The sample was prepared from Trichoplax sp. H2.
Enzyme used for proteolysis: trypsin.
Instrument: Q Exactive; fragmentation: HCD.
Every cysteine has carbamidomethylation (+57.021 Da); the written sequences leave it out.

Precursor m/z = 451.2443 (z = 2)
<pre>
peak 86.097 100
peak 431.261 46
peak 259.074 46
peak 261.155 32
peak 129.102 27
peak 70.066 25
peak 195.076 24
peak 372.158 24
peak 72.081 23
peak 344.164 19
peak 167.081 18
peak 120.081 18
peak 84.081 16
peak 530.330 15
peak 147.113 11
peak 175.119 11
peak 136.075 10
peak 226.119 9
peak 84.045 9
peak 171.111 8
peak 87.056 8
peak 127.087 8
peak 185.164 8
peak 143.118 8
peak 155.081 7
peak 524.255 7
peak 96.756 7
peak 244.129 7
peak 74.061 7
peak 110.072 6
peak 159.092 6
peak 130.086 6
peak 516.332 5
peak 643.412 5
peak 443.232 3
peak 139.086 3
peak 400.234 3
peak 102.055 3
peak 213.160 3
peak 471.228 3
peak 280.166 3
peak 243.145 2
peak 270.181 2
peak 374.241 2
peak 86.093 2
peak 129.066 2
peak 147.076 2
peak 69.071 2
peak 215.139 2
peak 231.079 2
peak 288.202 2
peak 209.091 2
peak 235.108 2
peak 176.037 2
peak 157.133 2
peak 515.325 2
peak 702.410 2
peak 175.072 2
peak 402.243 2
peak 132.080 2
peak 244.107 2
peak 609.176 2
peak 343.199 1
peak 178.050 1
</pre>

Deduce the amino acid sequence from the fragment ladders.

Precursor m/z 451.2443, charge 2+, neutral mass 900.474 Da.

y series | from C-terminus | start H2O + H+ (19.018):
y1 147.113: +128.095 = K
y2 261.155: +114.042 = N
y3 374.241: +113.086 = L/I
y4 431.261: +57.020 = G
y5 530.330: +99.069 = V
y6 643.412: +113.082 = L/I
Intact peptide (MH+) less the final y ion: 258.07 = maybe E + E

Beginning at a proton (1.007), read the b ions from the N-terminus:
b2 259.074: +258.067 = maybe E + E
b3 372.158: +113.084 = L/I
b4 471.228: +99.070 = V

Partial sequence: [gap 258.067]LVGLNK. Each L may be isoleucine.

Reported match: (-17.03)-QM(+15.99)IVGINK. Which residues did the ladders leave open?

(-17.03)-QM(+15.99) weighs 258.067, for the gap of 258.067.
The peptide's calculated mass is 900.474 Da.

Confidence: 0.99
Peak labels: 72.081 imm(V), 84.045 a1, 84.081 imm(K-NH3), 86.097 imm(L/I), 87.056 imm(N), 129.102 y1-H2O, 130.086 y1-NH3, 143.118 internal GI-CO, 147.113 y1, 171.111 internal GI, 185.164 internal IV-CO, 195.076 b2-CH4SO, 213.160 internal IV, 231.079 a2, 243.145 y2-H2O, 244.129 y2-NH3, 259.074 b2, 261.155 y2, 270.181 internal IVG, 344.164 a3, 372.158 b3, 374.241 y3, 431.261 y4, 443.232 a4, 471.228 b4, 530.330 y5, 643.412 y6